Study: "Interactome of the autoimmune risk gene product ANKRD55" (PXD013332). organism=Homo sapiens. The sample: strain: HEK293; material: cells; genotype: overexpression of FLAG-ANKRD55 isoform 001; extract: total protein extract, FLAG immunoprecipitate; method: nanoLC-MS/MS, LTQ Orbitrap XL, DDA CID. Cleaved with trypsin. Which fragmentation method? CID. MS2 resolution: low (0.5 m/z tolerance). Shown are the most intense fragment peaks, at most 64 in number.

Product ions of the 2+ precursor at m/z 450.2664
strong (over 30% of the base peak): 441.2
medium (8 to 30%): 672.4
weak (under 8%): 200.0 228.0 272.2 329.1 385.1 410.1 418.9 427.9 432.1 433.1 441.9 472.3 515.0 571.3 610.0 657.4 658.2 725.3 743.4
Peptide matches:
1. RDRSPIR	tentative
2. RDLSPRR	speculative
3. RDRSLPR	speculative
Fragment matches for the first candidate: b2 at 272.2 | y3 at 385.1 | b3-H2O at 410.1 | b3 at 427.9 | precursor-H2O^2 at 441.2 | y4 at 472.3